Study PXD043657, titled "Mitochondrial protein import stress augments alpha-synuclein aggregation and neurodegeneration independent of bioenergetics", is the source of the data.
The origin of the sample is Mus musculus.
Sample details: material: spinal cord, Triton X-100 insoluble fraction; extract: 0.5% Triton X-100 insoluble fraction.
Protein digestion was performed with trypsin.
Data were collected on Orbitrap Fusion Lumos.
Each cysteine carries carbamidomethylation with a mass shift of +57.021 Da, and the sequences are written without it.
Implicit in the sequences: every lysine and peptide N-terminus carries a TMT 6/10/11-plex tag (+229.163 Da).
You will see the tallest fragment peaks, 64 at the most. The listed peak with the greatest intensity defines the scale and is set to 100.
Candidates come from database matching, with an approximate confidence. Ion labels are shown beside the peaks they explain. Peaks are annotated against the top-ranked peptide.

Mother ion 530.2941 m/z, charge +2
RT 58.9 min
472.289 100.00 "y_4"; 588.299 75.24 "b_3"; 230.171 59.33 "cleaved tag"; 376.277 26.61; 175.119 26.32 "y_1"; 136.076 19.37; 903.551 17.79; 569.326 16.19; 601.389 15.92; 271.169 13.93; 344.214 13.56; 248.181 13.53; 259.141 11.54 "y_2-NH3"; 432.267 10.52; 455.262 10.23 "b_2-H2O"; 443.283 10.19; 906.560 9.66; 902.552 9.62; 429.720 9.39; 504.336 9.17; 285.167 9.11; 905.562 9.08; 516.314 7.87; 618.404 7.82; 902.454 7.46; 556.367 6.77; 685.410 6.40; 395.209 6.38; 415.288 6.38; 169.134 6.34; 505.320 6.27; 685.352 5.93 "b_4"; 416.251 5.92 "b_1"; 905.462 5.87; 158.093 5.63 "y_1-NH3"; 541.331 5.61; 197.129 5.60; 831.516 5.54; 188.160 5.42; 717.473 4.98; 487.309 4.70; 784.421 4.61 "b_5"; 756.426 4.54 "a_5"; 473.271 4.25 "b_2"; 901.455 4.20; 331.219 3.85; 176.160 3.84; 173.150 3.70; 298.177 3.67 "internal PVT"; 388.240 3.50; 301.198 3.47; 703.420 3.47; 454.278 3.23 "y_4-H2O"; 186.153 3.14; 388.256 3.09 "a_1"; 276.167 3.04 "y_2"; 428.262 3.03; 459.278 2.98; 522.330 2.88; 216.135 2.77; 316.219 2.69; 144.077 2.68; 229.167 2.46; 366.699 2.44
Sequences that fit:
1. WGDPVTR (99%)
Modified residues: only the fixed ones | Calculated mass: 1058.5712 Da | Precursor mass error: +2.3 ppm | Share of listed intensity explained: 47% | Bond coverage: 6 of 6 | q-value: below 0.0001 | Protein match: Vesicle-fusing ATPase (Nsf, P46460) | Observed mass: 1058.574 Da | Stretches of unproven order: none